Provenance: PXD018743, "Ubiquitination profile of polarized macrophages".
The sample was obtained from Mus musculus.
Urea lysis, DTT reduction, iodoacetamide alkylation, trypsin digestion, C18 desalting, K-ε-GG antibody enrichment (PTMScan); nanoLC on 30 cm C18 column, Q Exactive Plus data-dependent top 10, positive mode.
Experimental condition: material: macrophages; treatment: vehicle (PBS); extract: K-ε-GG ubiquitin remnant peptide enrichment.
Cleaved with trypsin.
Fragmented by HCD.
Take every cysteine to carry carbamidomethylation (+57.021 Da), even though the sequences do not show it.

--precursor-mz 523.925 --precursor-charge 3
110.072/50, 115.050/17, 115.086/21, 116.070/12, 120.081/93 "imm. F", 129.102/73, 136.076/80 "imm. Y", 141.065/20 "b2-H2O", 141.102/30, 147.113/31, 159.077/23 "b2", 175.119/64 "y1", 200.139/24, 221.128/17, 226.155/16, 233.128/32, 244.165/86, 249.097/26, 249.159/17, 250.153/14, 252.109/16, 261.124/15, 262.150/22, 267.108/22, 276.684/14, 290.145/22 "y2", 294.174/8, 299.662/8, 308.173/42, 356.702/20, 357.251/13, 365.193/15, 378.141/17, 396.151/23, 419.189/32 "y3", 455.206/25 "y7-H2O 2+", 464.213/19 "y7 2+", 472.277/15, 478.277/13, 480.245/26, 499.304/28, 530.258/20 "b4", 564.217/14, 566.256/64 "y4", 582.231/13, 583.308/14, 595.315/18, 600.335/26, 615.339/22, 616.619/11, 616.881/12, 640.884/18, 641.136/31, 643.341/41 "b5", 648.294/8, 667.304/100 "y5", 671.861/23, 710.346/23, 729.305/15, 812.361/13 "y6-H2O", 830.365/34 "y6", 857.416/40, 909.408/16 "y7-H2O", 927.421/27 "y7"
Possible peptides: {"TGK[GG]EIPYTFEDR": "99%"}
PTMs: a diglycine remnant of ubiquitin on K3; Theoretical neutral mass: 1568.7471 Da; Share of listed intensity explained: 39%; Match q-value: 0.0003; Protein's organism: Mus musculus